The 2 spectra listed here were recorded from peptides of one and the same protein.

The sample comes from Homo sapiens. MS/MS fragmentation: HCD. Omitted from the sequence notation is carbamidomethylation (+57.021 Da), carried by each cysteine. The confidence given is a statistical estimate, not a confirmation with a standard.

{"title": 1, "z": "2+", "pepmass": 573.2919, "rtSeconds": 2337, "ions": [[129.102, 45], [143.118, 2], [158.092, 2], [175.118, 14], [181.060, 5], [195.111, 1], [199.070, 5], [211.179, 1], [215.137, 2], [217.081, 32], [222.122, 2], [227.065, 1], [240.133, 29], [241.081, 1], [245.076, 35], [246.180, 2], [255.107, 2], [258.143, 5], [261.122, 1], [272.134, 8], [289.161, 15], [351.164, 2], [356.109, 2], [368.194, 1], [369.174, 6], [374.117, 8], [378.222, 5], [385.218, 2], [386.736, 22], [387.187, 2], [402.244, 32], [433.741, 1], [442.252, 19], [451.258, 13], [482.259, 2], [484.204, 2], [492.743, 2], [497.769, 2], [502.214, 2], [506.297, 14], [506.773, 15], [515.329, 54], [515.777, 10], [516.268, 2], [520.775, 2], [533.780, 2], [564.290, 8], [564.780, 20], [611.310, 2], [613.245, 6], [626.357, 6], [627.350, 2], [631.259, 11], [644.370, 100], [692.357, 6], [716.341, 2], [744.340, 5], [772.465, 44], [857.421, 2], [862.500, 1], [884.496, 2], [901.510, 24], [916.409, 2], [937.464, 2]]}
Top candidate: DEEKEIINR
Probability correct: 99%
Other possibilities: n/a
Ions assigned:
644.370 → y5
515.329 → y4
772.465 → y6
245.076 → b2
402.244 → y3
217.081 → a2
240.133 → internal EK-18
901.510 → y7
386.736 → y6^2
564.780 → precursor-17^2
442.252 → y7-18^2
506.773 → y8-18^2
289.161 → y2
175.118 → y1
451.258 → y7^2
631.259 → b5
515.777 → y8^2
272.134 → y2-17
374.117 → b3
564.290 → precursor-18^2
369.174 → internal EEK-18
613.245 → b5-18
626.357 → y5-18
744.340 → b6
258.143 → internal EK
378.222 → y6-17^2
627.350 → y5-17
387.187 → internal EEK
356.109 → b3-18
158.092 → y1-17
502.214 → b4
857.421 → b7
385.218 → y3-17
484.204 → b4-18
716.341 → a6
227.065 → b2-18

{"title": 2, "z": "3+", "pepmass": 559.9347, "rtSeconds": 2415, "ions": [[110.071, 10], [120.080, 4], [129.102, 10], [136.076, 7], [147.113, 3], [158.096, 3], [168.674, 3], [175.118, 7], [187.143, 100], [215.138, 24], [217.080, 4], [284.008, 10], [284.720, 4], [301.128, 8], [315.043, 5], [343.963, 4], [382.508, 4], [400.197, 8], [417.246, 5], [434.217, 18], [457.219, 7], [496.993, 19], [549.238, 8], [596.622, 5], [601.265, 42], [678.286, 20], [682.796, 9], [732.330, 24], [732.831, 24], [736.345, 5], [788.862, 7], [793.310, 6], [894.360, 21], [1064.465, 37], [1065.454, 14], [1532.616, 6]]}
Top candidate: TLVYHGITDEDMQR
Probability correct: 99%
Other possibilities: n/a
Ions assigned:
187.143 → a2
601.265 → y10^2
1064.465 → y9
732.831 → y12^2 13C
215.138 → b2
732.330 → y12^2
894.360 → y7
678.286 → y5
434.217 → y3
110.071 → H immonium
682.796 → y11^2
301.128 → internal YH
400.197 → internal VYH
549.238 → y4
175.118 → y1
457.219 → internal VYHG
136.076 → Y immonium
793.310 → y6
217.080 → internal TD

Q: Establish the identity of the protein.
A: Rabphilin-3A (RPH3A, Q9Y2J0).

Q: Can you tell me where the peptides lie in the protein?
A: DEEKEIINR (52-60), TLVYHGITDEDMQR (462-475).

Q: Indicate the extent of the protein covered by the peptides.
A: In residues: 23 of 694, or 3%.